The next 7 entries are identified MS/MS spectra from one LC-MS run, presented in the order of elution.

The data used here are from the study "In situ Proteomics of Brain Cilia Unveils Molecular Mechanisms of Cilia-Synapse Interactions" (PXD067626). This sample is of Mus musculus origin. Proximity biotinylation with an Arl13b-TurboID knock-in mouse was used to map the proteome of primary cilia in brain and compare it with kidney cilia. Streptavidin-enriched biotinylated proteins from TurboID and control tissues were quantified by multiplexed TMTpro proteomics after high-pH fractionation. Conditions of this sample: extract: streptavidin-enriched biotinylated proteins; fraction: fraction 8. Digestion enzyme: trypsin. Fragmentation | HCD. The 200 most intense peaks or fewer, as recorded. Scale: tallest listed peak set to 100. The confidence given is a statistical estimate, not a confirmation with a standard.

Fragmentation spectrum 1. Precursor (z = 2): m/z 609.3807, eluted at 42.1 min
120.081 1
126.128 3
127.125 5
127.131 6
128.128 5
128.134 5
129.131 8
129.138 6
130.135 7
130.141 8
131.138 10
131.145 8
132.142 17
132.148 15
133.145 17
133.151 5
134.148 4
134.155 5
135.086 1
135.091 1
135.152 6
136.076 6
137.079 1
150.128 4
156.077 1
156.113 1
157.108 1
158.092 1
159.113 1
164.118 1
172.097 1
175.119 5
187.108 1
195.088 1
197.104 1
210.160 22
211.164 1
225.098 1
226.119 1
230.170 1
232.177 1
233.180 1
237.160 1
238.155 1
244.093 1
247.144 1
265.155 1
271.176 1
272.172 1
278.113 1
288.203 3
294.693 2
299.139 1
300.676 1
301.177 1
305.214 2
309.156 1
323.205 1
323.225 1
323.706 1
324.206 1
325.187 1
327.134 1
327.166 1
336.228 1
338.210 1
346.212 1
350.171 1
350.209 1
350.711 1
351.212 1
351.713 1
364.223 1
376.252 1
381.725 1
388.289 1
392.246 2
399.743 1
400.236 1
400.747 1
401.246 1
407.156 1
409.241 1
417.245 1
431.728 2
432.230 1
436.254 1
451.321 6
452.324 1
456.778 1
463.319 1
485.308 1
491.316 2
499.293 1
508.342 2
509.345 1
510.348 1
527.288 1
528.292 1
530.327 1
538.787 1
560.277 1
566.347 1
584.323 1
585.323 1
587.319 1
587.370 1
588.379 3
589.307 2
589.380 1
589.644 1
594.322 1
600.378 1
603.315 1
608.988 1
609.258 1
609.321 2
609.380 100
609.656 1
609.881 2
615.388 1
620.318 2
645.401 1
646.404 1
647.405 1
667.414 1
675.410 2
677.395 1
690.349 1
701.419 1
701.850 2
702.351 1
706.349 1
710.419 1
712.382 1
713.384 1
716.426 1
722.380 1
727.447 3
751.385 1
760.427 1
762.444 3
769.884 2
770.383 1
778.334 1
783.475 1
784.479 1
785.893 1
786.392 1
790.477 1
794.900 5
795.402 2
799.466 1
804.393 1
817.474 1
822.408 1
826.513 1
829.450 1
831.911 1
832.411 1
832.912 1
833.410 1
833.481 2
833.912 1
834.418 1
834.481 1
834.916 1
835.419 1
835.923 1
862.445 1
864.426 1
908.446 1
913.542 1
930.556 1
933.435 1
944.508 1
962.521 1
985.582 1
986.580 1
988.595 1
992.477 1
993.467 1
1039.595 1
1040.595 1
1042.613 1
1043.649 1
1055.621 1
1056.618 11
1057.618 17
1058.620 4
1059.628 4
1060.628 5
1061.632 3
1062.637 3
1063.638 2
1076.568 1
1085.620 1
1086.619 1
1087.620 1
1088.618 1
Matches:
1. (tmtpro)-SVPQTILR, 0.99
Labelled peaks: y1 = 175.119, y2 = 288.203, y6 = 727.447, y6 2+ = 364.223, y7 = 826.513, b1 = 392.246, b2 = 491.316, b4 = 716.426, b5 = 817.474, b6 = 930.556, b7 = 1043.649, y1-H2O = 157.108, y1-NH3 = 158.092, y2-NH3 = 271.176, y4-NH3 = 485.308, y6-NH3 = 710.419, b5-H2O = 799.466, a2 = 463.319, prec-H2O 2+ = 600.378, prec 2+ = 609.380, intact tag = 305.214, reporter ion = 126.128, reporter ion = 127.125, reporter ion = 127.131, reporter ion = 128.128, reporter ion = 128.134, reporter ion = 129.131, reporter ion = 129.138, reporter ion = 130.135, reporter ion = 130.141, reporter ion = 131.138, reporter ion = 131.145, reporter ion = 132.142, reporter ion = 132.148, reporter ion = 133.145, reporter ion = 133.151, reporter ion = 134.148, reporter ion = 134.155, reporter ion = 135.152, prec 2+ isotope = 609.881

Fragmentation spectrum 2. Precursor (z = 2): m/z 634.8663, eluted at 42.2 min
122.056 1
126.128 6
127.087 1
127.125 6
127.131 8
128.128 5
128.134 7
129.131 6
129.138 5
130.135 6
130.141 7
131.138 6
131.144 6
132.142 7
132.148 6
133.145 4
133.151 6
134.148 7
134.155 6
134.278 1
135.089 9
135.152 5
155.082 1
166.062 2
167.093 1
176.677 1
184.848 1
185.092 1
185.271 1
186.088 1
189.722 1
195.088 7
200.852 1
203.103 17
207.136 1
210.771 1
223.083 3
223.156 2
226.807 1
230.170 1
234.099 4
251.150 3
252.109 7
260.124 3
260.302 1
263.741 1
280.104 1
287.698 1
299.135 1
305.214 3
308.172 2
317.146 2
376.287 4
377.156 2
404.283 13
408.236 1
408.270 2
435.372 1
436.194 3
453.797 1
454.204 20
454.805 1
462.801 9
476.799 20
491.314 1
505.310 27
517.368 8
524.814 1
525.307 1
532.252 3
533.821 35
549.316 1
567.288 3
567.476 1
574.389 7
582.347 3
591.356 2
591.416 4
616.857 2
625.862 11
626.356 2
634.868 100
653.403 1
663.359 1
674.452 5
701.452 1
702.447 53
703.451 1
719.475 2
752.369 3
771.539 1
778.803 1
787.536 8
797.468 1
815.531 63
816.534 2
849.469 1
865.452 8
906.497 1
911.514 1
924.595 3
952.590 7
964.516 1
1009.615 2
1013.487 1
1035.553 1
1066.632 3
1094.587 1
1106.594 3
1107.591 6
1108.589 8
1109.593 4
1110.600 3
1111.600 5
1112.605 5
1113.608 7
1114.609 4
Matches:
1. (tmtpro)-VLGQLHGGPS, 0.99
Labelled peaks: y2 = 203.103, y3 = 260.124, y4 = 317.146, y5 = 454.204, y6 = 567.288, y8 = 752.369, y9 = 865.452, b1 = 404.283, b2 = 517.368, b3 = 574.389, b4 = 702.447, b5 = 815.531, b6 = 952.590, b6 2+ = 476.799, b7 = 1009.615, b7 2+ = 505.310, b8 = 1066.632, b8 2+ = 533.821, b9 2+ = 582.347, y2-H2O = 185.092, y4-H2O = 299.135, y5-H2O = 436.194, b8-H2O 2+ = 524.814, b8-NH3 2+ = 525.307, a1 = 376.287, a4 = 674.452, a5 = 787.536, a6 = 924.595, prec-H2O 2+ = 625.862, prec-NH3 2+ = 626.356, prec 2+ = 634.868, internal GP-CO = 127.087, internal GP = 155.082, internal HG-CO = 167.093, internal GQ = 186.088, internal HG = 195.088, internal LH-CO = 223.156, internal LH = 251.150, internal HGG = 252.109, internal LHG = 308.172, intact tag = 305.214, reporter ion = 126.128, reporter ion = 127.125, reporter ion = 127.131, reporter ion = 128.128, reporter ion = 128.134, reporter ion = 129.131, reporter ion = 129.138, reporter ion = 130.135, reporter ion = 130.141, reporter ion = 131.138, reporter ion = 131.144, reporter ion = 132.142, reporter ion = 132.148, reporter ion = 133.145, reporter ion = 133.151, reporter ion = 134.148, reporter ion = 134.155, reporter ion = 135.152, b4 isotope = 703.451, b5 isotope = 816.534

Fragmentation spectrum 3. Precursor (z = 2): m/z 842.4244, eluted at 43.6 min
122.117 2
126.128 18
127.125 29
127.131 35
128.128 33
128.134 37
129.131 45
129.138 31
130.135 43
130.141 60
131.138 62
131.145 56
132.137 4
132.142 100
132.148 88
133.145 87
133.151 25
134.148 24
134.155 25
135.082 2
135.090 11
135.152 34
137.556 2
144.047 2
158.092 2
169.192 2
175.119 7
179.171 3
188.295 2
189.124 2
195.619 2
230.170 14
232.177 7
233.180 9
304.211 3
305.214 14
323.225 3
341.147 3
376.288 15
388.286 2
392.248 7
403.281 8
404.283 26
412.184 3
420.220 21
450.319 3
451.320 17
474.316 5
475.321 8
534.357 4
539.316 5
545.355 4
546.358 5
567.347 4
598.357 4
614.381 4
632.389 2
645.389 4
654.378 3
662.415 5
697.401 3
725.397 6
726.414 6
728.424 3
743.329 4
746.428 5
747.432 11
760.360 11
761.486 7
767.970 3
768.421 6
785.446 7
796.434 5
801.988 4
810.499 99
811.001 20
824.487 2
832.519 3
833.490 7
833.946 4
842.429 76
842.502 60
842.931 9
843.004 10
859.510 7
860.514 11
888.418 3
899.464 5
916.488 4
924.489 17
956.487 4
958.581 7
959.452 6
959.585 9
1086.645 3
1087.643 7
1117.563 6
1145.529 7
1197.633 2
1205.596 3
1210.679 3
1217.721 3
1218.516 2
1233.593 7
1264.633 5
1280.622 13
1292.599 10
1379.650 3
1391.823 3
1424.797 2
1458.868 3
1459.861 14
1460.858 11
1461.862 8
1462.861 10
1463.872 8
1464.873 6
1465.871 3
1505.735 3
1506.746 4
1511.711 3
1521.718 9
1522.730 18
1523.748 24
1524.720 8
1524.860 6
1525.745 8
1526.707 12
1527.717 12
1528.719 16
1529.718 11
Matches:
1. (tmtpro)-SFWAQPQDASSR, 0.99
Labelled peaks: y1 = 175.119, y4 = 420.220, y7 = 760.360, y8 = 888.418, y9 = 959.452, y10 = 1145.529, y11 = 1292.599, b1 = 392.248, b2 = 539.316, b3 = 725.397, b4 = 796.434, b5 = 924.489, b8 = 1264.633, y1-NH3 = 158.092, y7-NH3 = 743.329, a3 = 697.401, prec 2+ = 842.429, intact tag = 305.214, reporter ion = 126.128, reporter ion = 127.125, reporter ion = 127.131, reporter ion = 128.128, reporter ion = 128.134, reporter ion = 129.131, reporter ion = 129.138, reporter ion = 130.135, reporter ion = 130.141, reporter ion = 131.138, reporter ion = 131.145, reporter ion = 132.137, reporter ion = 132.142, reporter ion = 132.148, reporter ion = 133.145, reporter ion = 133.151, reporter ion = 134.148, reporter ion = 134.155, reporter ion = 135.152, prec 2+ isotope = 842.931

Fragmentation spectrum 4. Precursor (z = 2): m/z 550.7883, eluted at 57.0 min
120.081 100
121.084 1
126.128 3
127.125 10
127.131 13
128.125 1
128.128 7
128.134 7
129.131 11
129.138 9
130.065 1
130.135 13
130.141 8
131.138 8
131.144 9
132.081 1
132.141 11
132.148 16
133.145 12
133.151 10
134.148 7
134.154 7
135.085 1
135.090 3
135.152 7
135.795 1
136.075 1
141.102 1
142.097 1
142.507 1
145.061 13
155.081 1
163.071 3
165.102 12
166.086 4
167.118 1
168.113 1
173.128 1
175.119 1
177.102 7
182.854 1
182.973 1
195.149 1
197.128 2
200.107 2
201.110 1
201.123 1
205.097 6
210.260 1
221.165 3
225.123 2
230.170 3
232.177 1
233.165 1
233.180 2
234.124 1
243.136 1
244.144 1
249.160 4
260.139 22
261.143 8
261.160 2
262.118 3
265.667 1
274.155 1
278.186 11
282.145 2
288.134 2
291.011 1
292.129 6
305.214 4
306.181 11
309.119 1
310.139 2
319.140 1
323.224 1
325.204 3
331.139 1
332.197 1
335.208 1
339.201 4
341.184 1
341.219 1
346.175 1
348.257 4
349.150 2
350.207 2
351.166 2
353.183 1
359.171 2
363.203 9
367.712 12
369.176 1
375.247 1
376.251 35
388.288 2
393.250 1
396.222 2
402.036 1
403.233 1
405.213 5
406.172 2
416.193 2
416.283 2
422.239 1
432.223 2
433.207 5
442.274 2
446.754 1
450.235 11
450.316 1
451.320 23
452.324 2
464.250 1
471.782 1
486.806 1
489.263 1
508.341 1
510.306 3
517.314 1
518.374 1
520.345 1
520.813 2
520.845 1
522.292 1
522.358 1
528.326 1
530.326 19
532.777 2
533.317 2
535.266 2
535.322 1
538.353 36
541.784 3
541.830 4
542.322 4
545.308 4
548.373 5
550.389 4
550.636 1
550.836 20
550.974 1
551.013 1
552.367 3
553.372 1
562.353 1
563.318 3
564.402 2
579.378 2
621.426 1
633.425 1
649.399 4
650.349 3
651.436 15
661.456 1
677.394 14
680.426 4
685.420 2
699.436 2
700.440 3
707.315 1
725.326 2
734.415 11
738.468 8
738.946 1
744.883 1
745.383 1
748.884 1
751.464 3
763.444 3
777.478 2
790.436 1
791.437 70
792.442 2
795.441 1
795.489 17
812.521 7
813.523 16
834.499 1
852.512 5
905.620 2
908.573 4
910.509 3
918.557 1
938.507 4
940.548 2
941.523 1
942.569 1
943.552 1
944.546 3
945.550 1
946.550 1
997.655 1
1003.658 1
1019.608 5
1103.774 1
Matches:
1. (tmtpro)-APGFGGFGS, 0.99
Labelled peaks: y2 = 163.071, y3 = 310.139, y8 = 725.326, b1 = 376.251, b3 = 530.326, b4 = 677.394, b5 = 734.415, b6 = 791.437, b7 = 938.507, y2-H2O = 145.061, y3-H2O = 292.129, y4-H2O = 349.150, y5-H2O = 406.172, y8-H2O = 707.315, a1 = 348.257, a4 = 649.399, a6 = 763.444, a7 = 910.509, prec-H2O 2+ = 541.784, internal PG = 155.081, internal GF-CO = 177.102, internal GF = 205.097, internal GFG = 262.118, internal GFGG = 319.140, internal PGFG = 359.171, internal PGFGG = 416.193, imm. F = 120.081, intact tag = 305.214, reporter ion = 126.128, reporter ion = 127.125, reporter ion = 127.131, reporter ion = 128.125, reporter ion = 128.128, reporter ion = 128.134, reporter ion = 129.131, reporter ion = 129.138, reporter ion = 130.135, reporter ion = 130.141, reporter ion = 131.138, reporter ion = 131.144, reporter ion = 132.141, reporter ion = 132.148, reporter ion = 133.145, reporter ion = 133.151, reporter ion = 134.148, reporter ion = 134.154, reporter ion = 135.152, imm. F isotope = 121.084, b6 isotope = 792.442

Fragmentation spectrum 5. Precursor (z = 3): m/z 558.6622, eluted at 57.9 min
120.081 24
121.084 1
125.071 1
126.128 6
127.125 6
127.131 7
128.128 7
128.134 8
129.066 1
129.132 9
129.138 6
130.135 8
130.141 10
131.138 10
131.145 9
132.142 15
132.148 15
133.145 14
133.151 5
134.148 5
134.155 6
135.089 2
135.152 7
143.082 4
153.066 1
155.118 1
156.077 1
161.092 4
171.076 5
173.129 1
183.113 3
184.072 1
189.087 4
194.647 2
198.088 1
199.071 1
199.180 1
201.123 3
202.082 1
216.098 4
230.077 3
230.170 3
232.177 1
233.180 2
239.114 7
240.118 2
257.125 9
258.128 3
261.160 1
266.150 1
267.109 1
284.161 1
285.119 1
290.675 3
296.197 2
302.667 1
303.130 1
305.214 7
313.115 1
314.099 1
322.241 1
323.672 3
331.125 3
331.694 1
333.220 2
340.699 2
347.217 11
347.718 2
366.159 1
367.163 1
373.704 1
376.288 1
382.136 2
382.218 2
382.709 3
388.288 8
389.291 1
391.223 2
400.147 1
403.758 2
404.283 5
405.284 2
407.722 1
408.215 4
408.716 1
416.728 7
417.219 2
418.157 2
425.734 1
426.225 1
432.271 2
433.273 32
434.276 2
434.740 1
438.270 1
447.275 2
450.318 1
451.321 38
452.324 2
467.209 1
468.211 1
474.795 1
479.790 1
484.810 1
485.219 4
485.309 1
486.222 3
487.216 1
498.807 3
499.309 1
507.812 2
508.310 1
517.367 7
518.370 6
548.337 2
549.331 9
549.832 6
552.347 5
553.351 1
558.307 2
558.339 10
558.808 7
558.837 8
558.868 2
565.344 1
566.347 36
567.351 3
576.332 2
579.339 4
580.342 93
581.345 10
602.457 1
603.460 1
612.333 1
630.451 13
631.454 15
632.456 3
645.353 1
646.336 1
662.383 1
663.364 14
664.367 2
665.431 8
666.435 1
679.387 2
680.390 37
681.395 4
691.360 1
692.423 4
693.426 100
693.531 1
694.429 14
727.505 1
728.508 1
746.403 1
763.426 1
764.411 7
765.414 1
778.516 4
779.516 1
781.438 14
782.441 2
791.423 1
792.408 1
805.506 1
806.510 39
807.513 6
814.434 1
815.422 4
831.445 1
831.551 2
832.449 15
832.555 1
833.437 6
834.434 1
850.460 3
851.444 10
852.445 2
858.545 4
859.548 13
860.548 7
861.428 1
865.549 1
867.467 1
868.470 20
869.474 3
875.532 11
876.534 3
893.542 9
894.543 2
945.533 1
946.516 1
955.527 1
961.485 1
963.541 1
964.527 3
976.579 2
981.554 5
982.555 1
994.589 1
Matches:
1. (tmtpro)-QFLLSTNDK(tmtpro), 0.99
Labelled peaks: y1 = 451.321, y2 = 566.347, y3 = 680.390, y3 2+ = 340.699, y4 = 781.438, y4 2+ = 391.223, y5 = 868.470, y5 2+ = 434.740, y6 = 981.554, b1 = 433.273, b2 = 580.342, b3 = 693.426, b4 = 806.510, b5 = 893.542, b6 = 994.589, y2-H2O = 548.337, y3-H2O = 662.383, y3-NH3 = 663.364, y3-H2O 2+ = 331.694, y4-H2O = 763.426, y4-NH3 = 764.411, y4-H2O 2+ = 382.218, y4-NH3 2+ = 382.709, y5-H2O = 850.460, y5-NH3 = 851.444, y5-H2O 2+ = 425.734, y5-NH3 2+ = 426.225, y6-H2O = 963.541, y6-NH3 = 964.527, b5-H2O = 875.532, b6-H2O = 976.579, a2 = 552.347, a3 = 665.431, a4 = 778.516, a5 = 865.549, internal ST-CO = 161.092, internal ST-H2O = 171.076, internal LS-CO = 173.129, internal LS-H2O = 183.113, internal ST = 189.087, internal TN-H2O = 198.088, internal LS = 201.123, internal ND-CO = 202.082, internal TN = 216.098, internal ND = 230.077, internal FL = 261.160, internal STN-H2O = 285.119, internal STN = 303.130, internal TND-H2O = 313.115, internal TND = 331.125, internal STND = 418.157, imm. F = 120.081, intact tag = 305.214, reporter ion = 126.128, reporter ion = 127.125, reporter ion = 127.131, reporter ion = 128.128, reporter ion = 128.134, reporter ion = 129.132, reporter ion = 129.138, reporter ion = 130.135, reporter ion = 130.141, reporter ion = 131.138, reporter ion = 131.145, reporter ion = 132.142, reporter ion = 132.148, reporter ion = 133.145, reporter ion = 133.151, reporter ion = 134.148, reporter ion = 134.155, reporter ion = 135.152, imm. F isotope = 121.084, b1 isotope = 434.276, y1 isotope = 452.324, a2 isotope = 553.351, y2 isotope = 567.351, b2 isotope = 581.345, y3-NH3 isotope = 664.367, a3 isotope = 666.435, y3 isotope = 681.395, b3 isotope = 694.429, y4-NH3 isotope = 765.414, a4 isotope = 779.516, y4 isotope = 782.441, b4 isotope = 807.513, y5-NH3 isotope = 852.445, y5 isotope = 869.474, b5-H2O isotope = 876.534, b5 isotope = 894.543, y6 isotope = 982.555

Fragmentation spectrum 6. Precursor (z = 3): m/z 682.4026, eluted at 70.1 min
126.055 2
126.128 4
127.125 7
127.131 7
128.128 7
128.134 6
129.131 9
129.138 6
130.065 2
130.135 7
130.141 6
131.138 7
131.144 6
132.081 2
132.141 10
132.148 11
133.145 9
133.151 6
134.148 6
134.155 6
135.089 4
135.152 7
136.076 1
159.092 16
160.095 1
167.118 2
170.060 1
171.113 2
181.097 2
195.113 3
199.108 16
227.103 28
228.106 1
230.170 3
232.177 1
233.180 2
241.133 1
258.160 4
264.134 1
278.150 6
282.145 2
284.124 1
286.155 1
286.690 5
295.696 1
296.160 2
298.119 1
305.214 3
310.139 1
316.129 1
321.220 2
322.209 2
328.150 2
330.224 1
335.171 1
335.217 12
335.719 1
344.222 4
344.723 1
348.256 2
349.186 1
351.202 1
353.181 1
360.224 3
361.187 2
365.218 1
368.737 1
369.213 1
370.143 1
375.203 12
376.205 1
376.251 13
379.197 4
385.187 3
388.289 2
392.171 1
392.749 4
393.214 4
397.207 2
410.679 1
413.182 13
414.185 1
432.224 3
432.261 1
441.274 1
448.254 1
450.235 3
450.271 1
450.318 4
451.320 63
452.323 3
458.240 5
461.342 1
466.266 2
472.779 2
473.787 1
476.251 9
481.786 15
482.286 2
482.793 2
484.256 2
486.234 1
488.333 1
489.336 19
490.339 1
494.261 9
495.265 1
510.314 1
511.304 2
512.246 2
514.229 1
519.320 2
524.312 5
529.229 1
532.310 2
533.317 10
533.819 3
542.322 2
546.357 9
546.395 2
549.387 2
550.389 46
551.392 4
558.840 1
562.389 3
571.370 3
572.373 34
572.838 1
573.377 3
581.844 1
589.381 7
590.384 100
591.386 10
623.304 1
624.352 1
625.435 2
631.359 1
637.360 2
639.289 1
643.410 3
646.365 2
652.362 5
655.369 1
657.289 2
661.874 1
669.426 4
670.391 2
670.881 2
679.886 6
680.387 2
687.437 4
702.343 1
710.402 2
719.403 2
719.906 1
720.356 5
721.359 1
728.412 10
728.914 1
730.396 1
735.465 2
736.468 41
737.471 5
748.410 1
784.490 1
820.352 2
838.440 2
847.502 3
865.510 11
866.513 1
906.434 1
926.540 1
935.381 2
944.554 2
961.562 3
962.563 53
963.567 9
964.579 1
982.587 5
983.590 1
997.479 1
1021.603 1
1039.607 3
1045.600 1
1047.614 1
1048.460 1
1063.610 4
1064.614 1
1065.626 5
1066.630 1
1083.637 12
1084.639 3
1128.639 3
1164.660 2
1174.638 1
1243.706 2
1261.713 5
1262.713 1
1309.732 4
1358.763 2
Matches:
1. (tmtpro)-ALTPPPTTPEWVK(tmtpro), 0.99
Labelled peaks: y1 = 451.320, y2 = 550.389, y3 = 736.468, y3 2+ = 368.737, y4 = 865.510, y5 = 962.563, y5 2+ = 481.786, y6 = 1063.610, y6 2+ = 532.310, y7 = 1164.660, y8 = 1261.713, y8 2+ = 631.359, y9 = 1358.763, y9 2+ = 679.886, y10 2+ = 728.412, b1 = 376.251, b2 = 489.336, b3 = 590.384, b4 = 687.437, b5 = 784.490, b7 = 982.587, b8 = 1083.637, b10 = 1309.732, y3-NH3 2+ = 360.224, y4-H2O = 847.502, y5-H2O = 944.554, y5-H2O 2+ = 472.779, y6-H2O = 1045.600, y8-H2O = 1243.706, y9-H2O 2+ = 670.881, y10-H2O 2+ = 719.403, b3-H2O = 572.373, b4-H2O = 669.426, b8-H2O = 1065.626, a1 = 348.256, a2 = 461.342, a3 = 562.389, internal PP-CO = 167.118, internal TP-CO = 171.113, internal TP-H2O = 181.097, internal PP = 195.113, internal TP = 199.108, internal PE = 227.103, internal WV-CO = 258.160, internal TPP-H2O = 278.150, internal WV = 286.155, internal TPP = 296.160, internal EW-H2O = 298.119, internal TPE-H2O = 310.139, internal EW = 316.129, internal TPE = 328.150, internal TPPP = 393.214, internal PPTT = 397.207, internal PEW = 413.182, internal PPPTT = 494.261, internal TPEW = 514.229, internal PPTTPE = 623.304, imm. W = 159.092, intact tag = 305.214, reporter ion = 126.128, reporter ion = 127.125, reporter ion = 127.131, reporter ion = 128.128, reporter ion = 128.134, reporter ion = 129.131, reporter ion = 129.138, reporter ion = 130.135, reporter ion = 130.141, reporter ion = 131.138, reporter ion = 131.144, reporter ion = 132.141, reporter ion = 132.148, reporter ion = 133.145, reporter ion = 133.151, reporter ion = 134.148, reporter ion = 134.155, reporter ion = 135.152, imm. W isotope = 160.095, internal PE isotope = 228.106, internal PEW isotope = 414.185, y1 isotope = 452.323, y5 2+ isotope = 482.286, b2 isotope = 490.339, internal PPPTT isotope = 495.265, y2 isotope = 551.392, b3-H2O isotope = 573.377, b3 isotope = 591.386, y9 2+ isotope = 680.387, y10-H2O 2+ isotope = 719.906, y10 2+ isotope = 728.914, y3 isotope = 737.471, y4 isotope = 866.513, y5 isotope = 963.567, y5 2nd isotope = 964.579, b7 isotope = 983.590, y6 isotope = 1064.614, b8-H2O isotope = 1066.630, b8 isotope = 1084.639, y8 isotope = 1262.713

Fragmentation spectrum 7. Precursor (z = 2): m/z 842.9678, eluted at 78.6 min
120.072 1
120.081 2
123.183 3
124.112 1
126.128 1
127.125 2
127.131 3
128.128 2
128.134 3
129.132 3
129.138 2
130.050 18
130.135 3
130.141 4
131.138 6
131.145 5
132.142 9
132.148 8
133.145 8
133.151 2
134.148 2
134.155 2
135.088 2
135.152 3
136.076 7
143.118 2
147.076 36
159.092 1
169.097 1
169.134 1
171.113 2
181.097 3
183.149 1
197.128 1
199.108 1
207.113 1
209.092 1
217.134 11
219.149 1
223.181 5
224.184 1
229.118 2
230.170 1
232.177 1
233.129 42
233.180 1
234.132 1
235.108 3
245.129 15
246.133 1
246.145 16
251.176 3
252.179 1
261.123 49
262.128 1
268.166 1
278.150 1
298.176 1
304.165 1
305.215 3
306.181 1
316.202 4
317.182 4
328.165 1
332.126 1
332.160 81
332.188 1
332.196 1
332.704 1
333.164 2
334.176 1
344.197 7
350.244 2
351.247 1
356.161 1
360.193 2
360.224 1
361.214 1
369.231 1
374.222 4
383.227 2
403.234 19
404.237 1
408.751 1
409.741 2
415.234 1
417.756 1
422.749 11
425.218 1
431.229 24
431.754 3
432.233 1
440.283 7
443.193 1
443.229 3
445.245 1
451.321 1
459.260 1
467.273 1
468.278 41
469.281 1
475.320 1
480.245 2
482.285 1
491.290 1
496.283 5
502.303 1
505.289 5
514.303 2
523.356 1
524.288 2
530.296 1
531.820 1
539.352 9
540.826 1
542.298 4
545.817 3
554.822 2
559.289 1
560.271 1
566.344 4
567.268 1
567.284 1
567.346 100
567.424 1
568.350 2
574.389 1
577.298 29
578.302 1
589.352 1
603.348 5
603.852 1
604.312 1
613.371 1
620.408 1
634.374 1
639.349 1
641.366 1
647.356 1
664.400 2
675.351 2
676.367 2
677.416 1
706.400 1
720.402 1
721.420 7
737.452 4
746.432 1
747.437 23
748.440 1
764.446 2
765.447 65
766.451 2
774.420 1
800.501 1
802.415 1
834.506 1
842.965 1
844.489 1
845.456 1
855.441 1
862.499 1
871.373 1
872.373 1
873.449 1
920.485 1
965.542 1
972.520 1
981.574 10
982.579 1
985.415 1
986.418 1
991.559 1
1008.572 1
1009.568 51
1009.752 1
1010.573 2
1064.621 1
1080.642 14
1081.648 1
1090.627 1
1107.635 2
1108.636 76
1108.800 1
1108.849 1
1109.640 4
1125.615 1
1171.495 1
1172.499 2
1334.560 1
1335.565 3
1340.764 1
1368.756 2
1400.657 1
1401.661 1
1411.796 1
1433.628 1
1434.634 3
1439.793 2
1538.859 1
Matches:
1. (tmtpro)-YVPTPFVPYAVQ, 0.99
Labelled peaks: y1 = 147.076, y2 = 246.145, y3 = 317.182, y4 = 480.245, y5 = 577.298, y6 = 676.367, y8 = 920.485, b1 = 468.278, b2 = 567.346, b3 = 664.400, b4 = 765.447, b5 = 862.499, b6 = 1009.568, b7 = 1108.636, b9 = 1368.756, b10 = 1439.793, b11 = 1538.859, y2-NH3 = 229.118, y5-NH3 = 560.271, b4-H2O = 747.437, b6-H2O = 991.559, b7-H2O = 1090.627, a1 = 440.283, a2 = 539.352, a4 = 737.452, a5 = 834.506, a6 = 981.574, a7 = 1080.642, a9 = 1340.764, a10 = 1411.796, prec 2+ = 842.965, internal AV-CO = 143.118, internal VP-CO = 169.134, internal AV = 171.113, internal PT-H2O = 181.097, internal VP = 197.128, internal PT = 199.108, internal YA-CO = 207.113, internal PF-CO = 217.134, internal PY-CO = 233.129, internal YA = 235.108, internal PF = 245.129, internal PY = 261.123, internal VPT = 298.176, internal PYA = 332.160, internal YAV = 334.176, internal PFV = 344.197, internal VPY = 360.193, internal VPYA = 431.229, internal PTPF = 443.229, internal TPFV = 445.245, internal PTPFV = 542.298, internal PFVPY = 604.312, internal PTPFVP = 639.349, internal PFVPYA = 675.351, imm. F = 120.081, imm. Y = 136.076, intact tag = 305.215, reporter ion = 126.128, reporter ion = 127.125, reporter ion = 127.131, reporter ion = 128.128, reporter ion = 128.134, reporter ion = 129.132, reporter ion = 129.138, reporter ion = 130.135, reporter ion = 130.141, reporter ion = 131.138, reporter ion = 131.145, reporter ion = 132.142, reporter ion = 132.148, reporter ion = 133.145, reporter ion = 133.151, reporter ion = 134.148, reporter ion = 134.155, reporter ion = 135.152, internal PY-CO isotope = 234.132, internal PF isotope = 246.133, internal PY isotope = 262.128, internal VPYA isotope = 432.233, b1 isotope = 469.281, b2 isotope = 568.350, y5 isotope = 578.302, b4-H2O isotope = 748.440, b4 isotope = 766.451, a6 isotope = 982.579, b6 isotope = 1010.573, a7 isotope = 1081.648, b7 isotope = 1109.640